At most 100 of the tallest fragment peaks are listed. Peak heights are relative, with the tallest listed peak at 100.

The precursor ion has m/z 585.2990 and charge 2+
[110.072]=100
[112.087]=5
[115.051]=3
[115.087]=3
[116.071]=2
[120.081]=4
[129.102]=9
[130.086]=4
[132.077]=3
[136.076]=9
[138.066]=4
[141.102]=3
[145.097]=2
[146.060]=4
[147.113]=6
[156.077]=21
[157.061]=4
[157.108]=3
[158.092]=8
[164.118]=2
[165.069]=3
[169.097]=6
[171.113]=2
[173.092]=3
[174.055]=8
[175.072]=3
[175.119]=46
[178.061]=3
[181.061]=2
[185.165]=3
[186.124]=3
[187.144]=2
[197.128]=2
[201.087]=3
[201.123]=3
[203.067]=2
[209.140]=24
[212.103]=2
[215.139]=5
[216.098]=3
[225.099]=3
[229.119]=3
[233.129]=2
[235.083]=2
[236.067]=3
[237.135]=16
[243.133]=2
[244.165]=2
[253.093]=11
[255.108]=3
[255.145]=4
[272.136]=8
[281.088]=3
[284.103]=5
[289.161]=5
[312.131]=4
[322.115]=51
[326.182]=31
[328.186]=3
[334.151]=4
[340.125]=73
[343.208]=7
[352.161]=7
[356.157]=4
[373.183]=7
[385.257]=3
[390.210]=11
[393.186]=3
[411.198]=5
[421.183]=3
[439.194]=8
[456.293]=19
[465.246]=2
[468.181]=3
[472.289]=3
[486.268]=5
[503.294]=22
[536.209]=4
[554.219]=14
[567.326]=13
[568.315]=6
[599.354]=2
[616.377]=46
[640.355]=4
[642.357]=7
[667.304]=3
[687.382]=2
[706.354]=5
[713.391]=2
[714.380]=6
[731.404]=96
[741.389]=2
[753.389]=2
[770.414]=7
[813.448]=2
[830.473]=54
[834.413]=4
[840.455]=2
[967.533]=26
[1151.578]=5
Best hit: SDHVDILTNR - almost certain
PTMs: none; Chemical formula: C48H80N16O18; Theoretical neutral mass: 1168.5836 Da; Intensity explained: 72%; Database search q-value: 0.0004; Protein's organism: Spodoptera frugiperda; Observed mass: 1168.583 Da
Identified fragments: 110.07 [imm H], 112.09 [imm R-NH3], 157.11 [y1-H2O], 158.09 [y1-NH3], 175.07 [a2], 175.12 [y1], 187.14 [internal LT-CO], 197.13 [internal LT-H2O], 201.12 [internal DI-CO], 203.07 [b2], 209.14 [internal HV-CO], 215.14 [internal LT], 216.10 [internal TN], 225.10 [internal DH-CO], 229.12 [internal DI], 237.14 [internal HV], 253.09 [internal DH], 272.14 [y2-NH3], 289.16 [y2], 312.13 [a3], 322.12 [b3-H2O], 328.19 [internal VDI], 340.13 [b3], 352.16 [internal DHV], 373.18 [y3-NH3], 390.21 [y3], 411.20 [a4], 421.18 [b4-H2O], 439.19 [b4], 465.25 [internal HVDI], 486.27 [y4-NH3], 503.29 [y4], 536.21 [b5-H2O], 554.22 [b5], 599.35 [y5-NH3], 616.38 [y5], 667.30 [b6], 713.39 [y6-H2O], 714.38 [y6-NH3], 731.40 [y6], 813.45 [y7-NH3], 830.47 [y7], 967.53 [y8]

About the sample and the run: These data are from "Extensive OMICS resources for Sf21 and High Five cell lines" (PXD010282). The study covers Spodoptera frugiperda and Trichoplusia ni. Experimental condition: strain: Sf21; material: cells; extract: tryptic peptides, high pH reversed-phase prefractionated; method: MaxQuant Andromeda peak list, HCD FTMS. Digest: trypsin. These are deconvoluted peaks, so an ion of higher charge, the precursor included, can appear at its 1+ m/z.